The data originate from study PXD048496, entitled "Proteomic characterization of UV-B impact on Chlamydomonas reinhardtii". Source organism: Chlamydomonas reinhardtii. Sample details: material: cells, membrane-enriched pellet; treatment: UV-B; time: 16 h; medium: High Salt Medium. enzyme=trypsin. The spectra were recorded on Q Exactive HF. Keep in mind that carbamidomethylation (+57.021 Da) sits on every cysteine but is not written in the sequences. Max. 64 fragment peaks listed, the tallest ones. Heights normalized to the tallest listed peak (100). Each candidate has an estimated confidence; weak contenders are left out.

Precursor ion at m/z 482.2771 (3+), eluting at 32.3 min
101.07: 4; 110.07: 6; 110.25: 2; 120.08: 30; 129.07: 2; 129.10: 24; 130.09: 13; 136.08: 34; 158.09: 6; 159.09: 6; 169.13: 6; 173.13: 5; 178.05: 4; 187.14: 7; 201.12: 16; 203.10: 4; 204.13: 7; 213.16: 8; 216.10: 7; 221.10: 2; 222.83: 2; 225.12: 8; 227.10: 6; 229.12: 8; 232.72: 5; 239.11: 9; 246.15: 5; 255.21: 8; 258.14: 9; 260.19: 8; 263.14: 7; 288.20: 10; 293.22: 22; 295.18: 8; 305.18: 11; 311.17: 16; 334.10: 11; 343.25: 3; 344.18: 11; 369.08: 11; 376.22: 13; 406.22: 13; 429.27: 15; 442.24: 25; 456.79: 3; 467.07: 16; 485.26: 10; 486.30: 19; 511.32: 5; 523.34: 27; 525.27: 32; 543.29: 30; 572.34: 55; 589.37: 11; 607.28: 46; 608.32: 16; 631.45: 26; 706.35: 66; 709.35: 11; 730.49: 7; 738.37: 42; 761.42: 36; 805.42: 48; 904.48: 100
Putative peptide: VGASLIVVYTHTGK (almost certain)
Mods: none | Elemental formula: C66H109N17O19 | Calculated mass: 1443.8086 Da | Mass error: +0.6 ppm | Source protein: Pyruvate kinase (CHLRE_06g280950v5, A0A2K3DPM5) | Position in protein: 536-549 | Measured neutral mass: 1443.809 Da | Stretches of unproven order: V1-I6, G13-K14
Labelled peaks:
immonium H	110.07
a2+	129.10
y1-NH3+	130.09
immonium Y	136.08
y2+	204.13
int(GAS)	216.10
y5-H2O++	263.14
y3+	305.18
y4+	442.24
y5+	543.29
y6+	706.35
y7+	805.42
y8+	904.48